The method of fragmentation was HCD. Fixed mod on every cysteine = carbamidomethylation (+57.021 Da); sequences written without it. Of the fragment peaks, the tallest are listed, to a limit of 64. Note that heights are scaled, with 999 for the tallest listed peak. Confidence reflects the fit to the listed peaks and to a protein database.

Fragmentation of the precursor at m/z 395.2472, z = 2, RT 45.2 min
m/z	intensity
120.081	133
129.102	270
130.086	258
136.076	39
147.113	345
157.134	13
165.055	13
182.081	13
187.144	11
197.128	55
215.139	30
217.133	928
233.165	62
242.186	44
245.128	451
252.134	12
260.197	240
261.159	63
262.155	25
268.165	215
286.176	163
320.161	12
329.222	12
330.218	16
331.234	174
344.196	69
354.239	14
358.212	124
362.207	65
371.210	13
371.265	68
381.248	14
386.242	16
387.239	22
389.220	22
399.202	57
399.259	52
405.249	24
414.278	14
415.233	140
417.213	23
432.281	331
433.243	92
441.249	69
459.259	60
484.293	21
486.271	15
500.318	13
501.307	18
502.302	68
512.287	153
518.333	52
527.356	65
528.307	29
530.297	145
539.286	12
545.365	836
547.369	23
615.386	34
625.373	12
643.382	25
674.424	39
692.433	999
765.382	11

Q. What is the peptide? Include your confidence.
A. PFLTALK (prob. 0.99)

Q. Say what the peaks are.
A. imm. F (120.081); y1-H2O+ (129.102); y1-NH3+ (130.086); y1+ (147.113); int LT-CO (187.144); int LT-H2O (197.128); int LT (215.139); a2+ (217.133); int FL-CO (233.165); y2-H2O+ (242.186); b2+ (245.128); y2+ (260.197); int FL (261.159); int LTA-H2O (268.165); int LTA (286.176); a3+ (330.218); y3+ (331.234); int FLT-H2O (344.196); b3+ (358.212); int FLT (362.207); parent-H2O++ (386.242); int LTAL (399.259); y4+ (432.281); int FLTA (433.243); b4-H2O+ (441.249); b4+ (459.259); a5+ (502.302); b5-H2O+ (512.287); y5-H2O+ (527.356); b5+ (530.297); y5+ (545.365); a6+ (615.386); b6-H2O+ (625.373); b6+ (643.382); y6-H2O+ (674.424); y6+ (692.433)